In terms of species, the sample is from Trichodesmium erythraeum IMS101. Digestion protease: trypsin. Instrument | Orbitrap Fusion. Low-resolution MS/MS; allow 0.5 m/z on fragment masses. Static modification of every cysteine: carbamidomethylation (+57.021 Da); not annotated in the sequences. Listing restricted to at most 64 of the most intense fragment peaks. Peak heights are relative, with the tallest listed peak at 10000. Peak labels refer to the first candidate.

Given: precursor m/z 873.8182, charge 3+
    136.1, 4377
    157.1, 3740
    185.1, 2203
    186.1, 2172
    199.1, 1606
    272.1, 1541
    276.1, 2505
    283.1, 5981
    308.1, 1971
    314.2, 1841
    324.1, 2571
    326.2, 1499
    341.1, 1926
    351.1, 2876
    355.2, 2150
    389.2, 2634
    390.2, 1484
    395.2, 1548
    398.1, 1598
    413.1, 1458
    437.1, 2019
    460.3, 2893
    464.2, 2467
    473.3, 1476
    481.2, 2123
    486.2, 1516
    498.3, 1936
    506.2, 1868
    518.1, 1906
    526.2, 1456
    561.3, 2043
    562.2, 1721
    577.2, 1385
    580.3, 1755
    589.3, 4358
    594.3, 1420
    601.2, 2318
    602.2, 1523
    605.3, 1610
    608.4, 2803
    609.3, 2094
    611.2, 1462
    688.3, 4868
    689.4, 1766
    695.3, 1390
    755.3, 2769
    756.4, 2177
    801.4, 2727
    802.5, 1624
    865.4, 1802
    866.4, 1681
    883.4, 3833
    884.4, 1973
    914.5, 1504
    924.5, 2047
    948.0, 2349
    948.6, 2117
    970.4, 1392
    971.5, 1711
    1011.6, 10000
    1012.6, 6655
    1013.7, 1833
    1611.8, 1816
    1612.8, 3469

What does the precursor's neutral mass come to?
M = (m/z − 1.00728) × 3 = 2618.433 Da.

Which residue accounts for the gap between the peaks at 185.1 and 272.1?
Observed 87.0, residue mass 87.0, matched to serine (S).

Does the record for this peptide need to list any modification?
No.

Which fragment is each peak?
{"y(2) +EK": 276.1, "y(3) +L": 389.2, "y(5) +SL": 589.3, "y(6) +V": 688.3, "y(7) +I": 801.4, "y(8) +L": 914.5, "y(9) +P": 1011.6, "y(9)^2+": 506.2, "y(14)": 1611.8, "y(17)^2+ +PGK": 948.0, "b(2) +IA": 185.1, "b(3) +S": 272.1, "a(2)": 157.1, "a(5)": 464.2, "a(6) or b(12)^2+": 611.2, "Y immonium": 136.1, "y(6) iso1": 689.4, "y(7) iso1": 802.5, "y(9) iso1": 1012.6}

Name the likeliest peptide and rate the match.
IASGYFSPGKPDLFQPLIVSLLEK - secure

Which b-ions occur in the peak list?
b2 and b3.

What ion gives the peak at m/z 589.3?
m/z 589.3 represents y(5), namely the last 5 residues (SLLEK), charge 1+.